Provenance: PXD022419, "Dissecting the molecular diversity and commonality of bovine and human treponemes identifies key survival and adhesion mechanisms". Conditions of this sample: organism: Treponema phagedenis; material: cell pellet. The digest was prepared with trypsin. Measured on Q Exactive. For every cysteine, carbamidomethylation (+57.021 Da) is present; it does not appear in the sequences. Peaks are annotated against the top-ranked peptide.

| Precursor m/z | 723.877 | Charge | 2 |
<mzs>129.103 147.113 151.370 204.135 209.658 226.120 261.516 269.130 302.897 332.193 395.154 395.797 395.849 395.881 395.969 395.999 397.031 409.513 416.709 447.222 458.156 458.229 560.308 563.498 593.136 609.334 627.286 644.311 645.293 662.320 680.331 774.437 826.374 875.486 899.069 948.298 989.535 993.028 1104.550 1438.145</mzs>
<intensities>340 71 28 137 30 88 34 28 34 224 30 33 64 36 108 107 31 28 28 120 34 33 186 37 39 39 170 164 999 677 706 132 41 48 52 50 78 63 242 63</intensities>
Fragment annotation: 147.113 y1 +K, 204.135 y2 +G, 332.193 y4 +GA, 447.222 y5 +D, 560.308 y6 +I, 774.437 y8 +TI, 875.486 y9 +T, 989.535 y10 +N, 1104.550 y11 +D, 458.229 b4, 129.103 y1-H2O
Suggested sequence: VDKDNTTIIDGAGK - 99%
PTMs: none
Formula: C60H103N17O24
Theoretical neutral mass: 1445.7362 Da
Bond coverage: 9 of 13
From protein: Chaperonin GroEL (groL, A0A0B7GQ81)
Location: 324-337
Observed mass: 1445.739 Da
Stretches of unproven order: V1-K3, T7-I8, G11-A12